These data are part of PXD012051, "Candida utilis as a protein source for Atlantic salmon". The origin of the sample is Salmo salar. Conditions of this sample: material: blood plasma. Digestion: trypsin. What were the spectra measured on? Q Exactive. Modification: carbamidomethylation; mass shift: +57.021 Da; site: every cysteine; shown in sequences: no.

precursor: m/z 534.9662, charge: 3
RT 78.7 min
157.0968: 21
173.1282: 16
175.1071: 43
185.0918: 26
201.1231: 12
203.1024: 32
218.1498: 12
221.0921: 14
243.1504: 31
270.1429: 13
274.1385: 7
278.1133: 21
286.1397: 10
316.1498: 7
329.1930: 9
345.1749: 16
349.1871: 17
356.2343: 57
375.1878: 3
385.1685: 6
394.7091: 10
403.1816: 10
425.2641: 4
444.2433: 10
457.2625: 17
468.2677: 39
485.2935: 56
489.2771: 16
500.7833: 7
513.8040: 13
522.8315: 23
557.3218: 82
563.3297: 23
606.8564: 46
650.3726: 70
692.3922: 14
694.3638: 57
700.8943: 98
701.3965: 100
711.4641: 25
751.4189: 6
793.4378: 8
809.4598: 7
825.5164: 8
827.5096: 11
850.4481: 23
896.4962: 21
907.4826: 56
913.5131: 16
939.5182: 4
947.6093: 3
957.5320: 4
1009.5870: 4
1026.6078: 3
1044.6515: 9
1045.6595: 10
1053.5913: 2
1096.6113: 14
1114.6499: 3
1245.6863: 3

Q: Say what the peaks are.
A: {"int(SI-CO)": 173.1282, "a2": 175.1071, "b2-H2O": 185.0918, "int(SI)": 201.1231, "b2": 203.1024, "y4(2+)": 243.1504, "int(SVS)": 274.1385, "b3-H2O": 286.1397, "int(ISD)": 316.1498, "y6(2+)": 356.2343, "int(TSVS)": 375.1878, "int(SISD)": 403.1816, "y8(2+)": 457.2625, "y4-NH3": 468.2677, "y4": 485.2935, "y9(2+)": 513.8040, "y10(2+)": 557.3218, "y11(2+)": 606.8564, "y12(2+)": 650.3726, "y13(2+)": 700.8943, "y13(2+) isotope": 701.3965, "y6": 711.4641, "y14(2+)": 751.4189, "y7-NH3": 809.4598, "y8-NH3": 896.4962, "y8": 913.5131, "y9": 1026.6078, "y10-NH3": 1096.6113}

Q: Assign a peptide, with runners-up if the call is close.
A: TTTSVSISDLLPGRR, 0.99
Likely also present: YGGVMFQLR (2+), giving b2 221.0921, b3 278.1133, y4 563.3297, y6 793.4378, y8 907.4826